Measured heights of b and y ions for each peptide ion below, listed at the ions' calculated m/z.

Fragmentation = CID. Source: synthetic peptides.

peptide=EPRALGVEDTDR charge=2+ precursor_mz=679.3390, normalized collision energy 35
227.103 1 b2+
290.146 1 y2+
367.669 2 y6++
383.204 2 b3+
391.194 59 y3+
396.180 1 y7++
426.732 1 b8++
452.722 2 y8++
454.241 3 b4+
484.246 1 b9++
488.241 2 y9++
506.221 16 y4+
566.291 24 y10++
567.325 3 b5+
592.283 11 b11++
614.818 999 y11++
635.263 7 y5+
723.415 6 b7+
734.332 3 y6+
791.353 10 y7+
852.457 10 b8+
904.437 9 y8+
967.484 38 b9+
975.474 8 y9+
1068.532 1 b10+
1131.575 3 y10+
1183.559 22 b11+
1228.628 1 y11+

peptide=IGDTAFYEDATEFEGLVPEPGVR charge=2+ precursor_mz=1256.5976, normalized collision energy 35
428.262 198 y4+
458.225 6 b5+
557.304 8 y5+
600.325 1 y11++
605.293 13 b6+
654.357 999 y6+
715.370 2 y13++
753.425 471 y7+
768.356 13 b7+
866.509 24 y8+
897.399 28 b8+
923.531 215 y9+
1012.426 40 b9+
1052.573 109 y10+
1063.507 3 y19++
1083.463 24 b10+
1114.031 4 y20++
1184.511 23 b11+
1199.642 165 y11+
1200.056 165 y22++
1313.553 64 b12+
1328.684 78 y12+
1429.732 115 y13+
1460.622 38 b13+
1500.769 58 y14+
1589.664 87 b14+
1615.796 92 y15+
1646.686 30 b15+
1744.839 50 y16+
1759.770 260 b16+
1858.838 638 b17+
1907.902 56 y17+
1955.891 4 b18+

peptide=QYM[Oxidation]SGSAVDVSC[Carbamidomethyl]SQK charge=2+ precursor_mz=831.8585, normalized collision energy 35
275.171 6 y2+
292.129 10 b2+
362.203 27 y3+
412.184 7 y7++
439.165 17 b3+
461.719 5 y8++
497.237 6 y9++
522.234 46 y4+
526.197 6 b4+
540.753 6 y10++
569.264 5 y11++
583.218 11 b5+
609.266 290 y5+
612.780 12 y12++
670.250 15 b6+
686.298 26 y13++
708.334 102 y6+
741.287 30 b7+
767.829 59 y14++
823.361 999 y7+
840.356 9 b8+
922.430 141 y8+
955.383 26 b9+
993.467 102 y9+
1054.451 44 b10+
1080.499 58 y10+
1137.521 53 y11+
1141.483 12 b11+
1224.552 85 y12+
1301.514 10 b12+
1371.588 43 y13+
1388.546 5 b13+
1516.604 5 b14+
1534.651 1 y14+

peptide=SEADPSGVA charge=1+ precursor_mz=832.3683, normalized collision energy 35
246.145 1 y3+
288.119 1 b3+
333.177 1 y4+
403.146 5 b4+
430.230 181 y5+
500.199 4 b5+
545.257 32 y6+
587.231 33 b6+
616.294 33 y7+
644.252 67 b7+
743.321 999 b8+
745.336 5 y8+

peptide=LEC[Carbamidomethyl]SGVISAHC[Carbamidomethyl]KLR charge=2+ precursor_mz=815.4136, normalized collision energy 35
243.134 22 b2+
288.203 28 y2+
403.165 53 b3+
416.298 82 y3+
436.232 13 y7++
490.197 13 b4+
492.774 18 y8++
542.308 25 y9++
547.218 26 b5+
570.819 55 y10++
576.329 228 y4+
614.335 67 y11++
646.286 107 b6+
694.350 777 y12++
713.388 365 y5+
728.358 8 b13++
758.872 196 y13++
759.371 196 b7+
784.425 872 y6+
846.403 14 b8+
871.457 999 y7+
917.440 25 b9+
984.541 847 y8+
1054.499 107 b10+
1083.609 99 y9+
1140.631 176 y10+
1214.529 48 b11+
1227.663 166 y11+
1342.624 40 b12+
1387.693 60 y12+
1455.708 38 b13+
1516.736 1 y13+

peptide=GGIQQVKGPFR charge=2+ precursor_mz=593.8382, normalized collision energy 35
175.119 23 y1+
228.134 52 b3+
322.187 6 y2+
352.216 5 y6++
356.193 77 b4+
356.211 77 b7++
416.245 22 y7++
419.240 130 y3+
433.248 4 b9++
476.262 999 y4+
480.275 124 y8++
484.251 90 b5+
536.817 167 y9++
565.327 205 y10++
583.320 212 b6+
604.357 546 y5+
703.425 311 y6+
711.415 31 b7+
768.436 88 b8+
831.484 308 y7+
865.489 7 b9+
959.542 122 y8+
1012.557 63 b10+
1072.626 1 y9+
1129.648 1 y10+